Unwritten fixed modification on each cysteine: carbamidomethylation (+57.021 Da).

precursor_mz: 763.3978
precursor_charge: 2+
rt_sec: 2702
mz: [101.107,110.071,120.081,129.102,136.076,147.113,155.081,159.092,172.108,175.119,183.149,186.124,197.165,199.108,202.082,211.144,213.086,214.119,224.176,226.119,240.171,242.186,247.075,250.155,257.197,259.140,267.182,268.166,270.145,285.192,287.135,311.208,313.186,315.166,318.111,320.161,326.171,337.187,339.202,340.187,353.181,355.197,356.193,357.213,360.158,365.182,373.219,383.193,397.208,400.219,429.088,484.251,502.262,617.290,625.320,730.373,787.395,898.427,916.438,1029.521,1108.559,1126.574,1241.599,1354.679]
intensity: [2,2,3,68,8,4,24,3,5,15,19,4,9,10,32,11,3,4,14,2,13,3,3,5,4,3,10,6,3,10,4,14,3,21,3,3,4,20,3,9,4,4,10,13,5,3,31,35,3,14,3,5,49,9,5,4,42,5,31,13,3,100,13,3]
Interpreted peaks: 175.119 = y1; 373.219 = y3; 502.262 = y4; 617.290 = y5; 730.373 = y6; 787.395 = y7; 916.438 = y8; 1029.521 = y9; 1126.574 = y10; 1241.599 = y11; 1354.679 = y12; 172.108 = b1; 285.192 = b2; 400.219 = b3; 259.140 = y2-NH3; 356.193 = y3-NH3; 484.251 = y4-H2O; 898.427 = y8-H2O; 1108.559 = y10-H2O; 267.182 = b2-H2O; 268.166 = b2-NH3; 383.193 = b3-NH3; 257.197 = a2; 183.149 = int PL-CO; 199.108 = int PT; 211.144 = int PL; 213.086 = int DP; 326.171 = int LDP; 340.187 = int PLE; 397.208 = int PLEG; 625.320 = int PLEGLD; 101.107 = Imm-K
Rank 1: [Carbamyl]-KLDPLEGLDEPTR (secure)
PTMs: carbamylation on the N-terminus; Elemental formula: C65H108N18O24; Monoisotopic mass: 1524.7784 Da; Bond coverage: 11 of 12; Residues whose order the peaks leave open: P11-T12

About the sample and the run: Material from Homo sapiens was analysed. Conditions of this sample: clinical group: histologically normal; time: adult; material: CD4+ T cells; extract: basic reversed-phase peptide fractionation; method: basic reversed-phase fractionation, LTQ Orbitrap Velos; fraction: 17. The digest was prepared with trypsin. Fragmentation type: HCD.